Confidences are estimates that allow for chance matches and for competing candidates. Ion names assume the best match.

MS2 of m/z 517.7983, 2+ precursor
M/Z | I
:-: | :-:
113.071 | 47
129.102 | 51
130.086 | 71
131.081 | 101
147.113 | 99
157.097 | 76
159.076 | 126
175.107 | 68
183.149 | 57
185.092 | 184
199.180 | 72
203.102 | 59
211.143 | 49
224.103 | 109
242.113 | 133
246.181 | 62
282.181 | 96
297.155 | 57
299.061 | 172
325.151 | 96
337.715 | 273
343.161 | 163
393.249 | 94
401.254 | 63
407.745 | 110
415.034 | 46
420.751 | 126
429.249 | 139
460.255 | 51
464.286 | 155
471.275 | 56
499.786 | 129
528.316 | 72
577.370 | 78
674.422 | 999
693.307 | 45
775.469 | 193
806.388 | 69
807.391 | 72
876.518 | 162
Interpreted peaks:
674.422 → y6
337.715 → y6++
775.469 → y7
185.092 → int TT-H2O
343.161 → b4-H2O
876.518 → y8
464.286 → y4
429.249 → int PIAF
242.113 → b3-H2O
159.076 → b2
131.081 → a2
147.113 → y1
282.181 → int PIA
393.249 → y3
577.370 → y5
528.316 → int PIAFV
130.086 → y1-NH3
175.107 → int TT-CO
246.181 → y2
203.102 → int TT
183.149 → int PI-CO
129.102 → y1-H2O
211.143 → int PI
Candidates, best first:
#1 GTTTPIAFVK, very strong, 99%
Modified residues: none
Molecular formula: C48H79N11O14
Taxon: Homo sapiens
Measured neutral mass: 1033.582 Da

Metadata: Species sampled: Homo sapiens. Frag. method: HCD.